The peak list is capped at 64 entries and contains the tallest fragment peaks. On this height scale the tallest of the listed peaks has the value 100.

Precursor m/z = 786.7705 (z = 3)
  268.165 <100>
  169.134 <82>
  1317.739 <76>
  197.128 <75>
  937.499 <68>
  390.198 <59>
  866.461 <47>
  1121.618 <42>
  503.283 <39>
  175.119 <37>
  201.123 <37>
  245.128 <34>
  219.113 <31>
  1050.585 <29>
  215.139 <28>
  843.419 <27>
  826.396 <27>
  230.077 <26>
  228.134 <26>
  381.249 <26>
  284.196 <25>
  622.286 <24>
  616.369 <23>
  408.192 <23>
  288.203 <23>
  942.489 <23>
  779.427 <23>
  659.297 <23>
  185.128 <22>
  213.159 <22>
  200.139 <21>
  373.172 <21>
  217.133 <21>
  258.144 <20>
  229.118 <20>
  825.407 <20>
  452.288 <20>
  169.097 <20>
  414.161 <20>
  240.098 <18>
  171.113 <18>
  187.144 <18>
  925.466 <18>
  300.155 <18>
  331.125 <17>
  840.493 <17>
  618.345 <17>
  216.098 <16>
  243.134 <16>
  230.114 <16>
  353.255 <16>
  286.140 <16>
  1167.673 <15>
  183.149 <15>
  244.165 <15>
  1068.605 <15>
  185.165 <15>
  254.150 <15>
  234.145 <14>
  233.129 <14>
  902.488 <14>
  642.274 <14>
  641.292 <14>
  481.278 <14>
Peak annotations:
mz,ion
390.20,y3 +NEK
503.28,y4 +L
616.37,y5 +L
779.43,y6 +Y
866.46,y7 +S
937.50,y8 +A
1050.59,y9 +I
1121.62,y10 +A
1317.74,y12 +PV
230.08,b2 +DN
331.13,b3 +T
659.30,b6 +TQV
843.42,b8 +LA
942.49,b9 +V
258.14,y2-H2O
373.17,y3-NH3
414.16,b4-H2O
641.29,b6-H2O
642.27,b6-NH3
825.41,b8-H2O
826.40,b8-NH3
925.47,b9-NH3
268.17,internal PVA
284.20,internal VLA
381.25,internal PVAI
452.29,internal PVAIA
Peptide: DNTTQVLAVVPVAIASYLLNEK
P(correct): 0.99
Modified residues: none | Molecular formula: C106H176N26O34 | Calculated mass: 2357.2842 Da | Error: +2.3 ppm | Cleavages seen: 14 of 21 | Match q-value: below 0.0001 | From protein: Ribonuclease E (rne, B6EIZ2) | Neutral mass: 2357.290 Da | Residues whose order the peaks leave open: D1-N2, T4-V6, L7-A8, P11-V12, N20-K22

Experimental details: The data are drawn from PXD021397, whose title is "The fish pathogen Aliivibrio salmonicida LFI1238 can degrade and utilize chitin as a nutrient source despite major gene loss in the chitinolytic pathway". Species: Aliivibrio salmonicida LFI1238. Recorded for this sample: strain: LFI1238; medium: minimal medium with 1% beta-chitin as sole carbon source; time: mid-exponential phase. Proteins were cut into peptides with trypsin. The peptide ions were fragmented by HCD; the mass spectrometer was Q Exactive.